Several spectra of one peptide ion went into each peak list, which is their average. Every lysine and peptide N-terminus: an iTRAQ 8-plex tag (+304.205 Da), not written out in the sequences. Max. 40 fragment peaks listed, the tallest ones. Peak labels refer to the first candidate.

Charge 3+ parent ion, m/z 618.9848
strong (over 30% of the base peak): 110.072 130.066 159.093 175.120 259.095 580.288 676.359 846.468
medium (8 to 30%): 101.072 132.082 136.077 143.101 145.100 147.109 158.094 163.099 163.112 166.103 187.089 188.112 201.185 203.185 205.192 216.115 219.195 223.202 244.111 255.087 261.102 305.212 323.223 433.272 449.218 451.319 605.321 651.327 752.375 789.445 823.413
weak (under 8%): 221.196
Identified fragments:
m/z 175.120: y1 +R
m/z 580.288: y6
m/z 651.327: y7 +A
m/z 752.375: y8 +T
m/z 823.413: y9 +A
m/z 433.272: b1 +Q
m/z 605.321: b3 +GN[+0.9840]
m/z 676.359: b4 +A
m/z 789.445: b5 +L
m/z 846.468: b6 +G
m/z 158.094: y1-NH3
m/z 449.218: y4-NH3
m/z 216.115: internal GW-CO
m/z 244.111: internal GW
m/z 101.072: immonium Q
m/z 159.093: immonium W
m/z 305.212: whole tag
Proposed sequence: QGN[+0.9840]ALGWATAGGSGFR 0.99
Modifications: deamidation on N3 | Molecular formula: C74[13C]7H123N24[15N]O25 | Explained intensity: 53% | Bonds covered: 10 of 15 | Species: Escherichia coli | Order not fixed by the main ion series: G2-N3, G11-F15

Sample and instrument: The sample is from Escherichia coli. Frag. method: HCD.